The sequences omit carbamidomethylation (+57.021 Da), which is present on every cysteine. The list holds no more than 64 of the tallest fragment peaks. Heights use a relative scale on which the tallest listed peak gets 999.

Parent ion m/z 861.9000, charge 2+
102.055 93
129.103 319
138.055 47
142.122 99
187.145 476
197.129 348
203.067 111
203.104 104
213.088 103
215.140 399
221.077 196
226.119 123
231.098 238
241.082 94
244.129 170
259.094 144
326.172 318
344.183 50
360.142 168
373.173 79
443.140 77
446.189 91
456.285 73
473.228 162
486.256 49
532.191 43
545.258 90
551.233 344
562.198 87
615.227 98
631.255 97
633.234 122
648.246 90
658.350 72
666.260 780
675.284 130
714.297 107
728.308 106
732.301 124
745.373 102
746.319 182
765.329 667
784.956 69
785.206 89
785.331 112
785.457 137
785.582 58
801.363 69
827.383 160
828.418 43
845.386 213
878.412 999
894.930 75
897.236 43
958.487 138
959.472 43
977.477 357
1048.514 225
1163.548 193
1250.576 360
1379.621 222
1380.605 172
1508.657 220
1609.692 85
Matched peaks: 221.08 y2 +SD | 551.23 y5 +KSD | 666.26 y6 +D | 765.33 y7 +V | 878.41 y8 +L | 977.48 y9 +V | 1048.51 y10 +A | 1163.55 y11 +D | 1250.58 y12 +S | 1379.62 y13 +E | 1508.66 y14 +E | 215.14 b2 +IT | 344.18 b3 +E | 473.23 b4 +E | 675.28 b6 +SD | 746.32 b7 +A | 845.39 b8 +V | 958.49 b9 +L | 203.07 y2-H2O | 648.25 y6-H2O | 959.47 y9-H2O | 197.13 b2-H2O | 326.17 b3-H2O | 728.31 b7-H2O | 827.38 b8-H2O | 187.15 a2 | 203.10 TE-CO internal | 213.09 TE-H2O internal | 231.10 TE internal | 241.08 EE-H2O internal | 244.13 DK internal | 259.09 EE internal | 360.14 TEE internal | 373.17 SDAV internal | 446.19 DKSD internal | 456.29 LVDK internal | 102.06 E immonium
What it could be:
  ITEESDAVLVDKSDSD [0.99]
Modifications: none
Molecular formula: C70H115N17O33
Error: +0.7 ppm
Matched intensity: 77%
From protein: Caveolae-associated protein 1 (CAVIN1, Q6NZI2)

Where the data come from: Biological source: Homo sapiens. Sample conditions: material: cells; extract: HLA class I bound peptides (immunoprecipitation); method: Q Exactive. Fragmentation method: HCD.